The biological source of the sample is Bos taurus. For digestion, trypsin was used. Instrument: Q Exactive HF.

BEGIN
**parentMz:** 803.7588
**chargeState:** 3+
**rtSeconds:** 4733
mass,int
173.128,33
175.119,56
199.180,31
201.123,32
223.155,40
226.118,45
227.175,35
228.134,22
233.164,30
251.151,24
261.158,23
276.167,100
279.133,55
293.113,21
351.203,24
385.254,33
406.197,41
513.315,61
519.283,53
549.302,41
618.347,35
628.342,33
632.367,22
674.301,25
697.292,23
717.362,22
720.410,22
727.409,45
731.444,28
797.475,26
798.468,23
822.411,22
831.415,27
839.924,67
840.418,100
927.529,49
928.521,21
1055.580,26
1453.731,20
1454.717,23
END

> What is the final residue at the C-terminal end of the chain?
Arginine (R)

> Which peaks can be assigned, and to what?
{"int(SL-CO)": 173.128, "y1": 175.119, "a2": 199.180, "int(SL)": 201.123, "int(PQ)": 226.118, "b2": 227.175, "int(EY)": 293.113, "y3": 385.254, "int(IEY)": 406.197, "y4": 513.315, "b4": 519.283, "y5": 628.342, "b5": 632.367, "y6": 727.409, "y15-NH3^2": 831.415, "y15^2": 839.924, "y15^2 13C": 840.418, "y8": 927.529, "y9": 1055.580, "y13": 1453.731}

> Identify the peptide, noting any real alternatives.
#1 IIEYLVPQDGPEQSLVDQPLR: 99%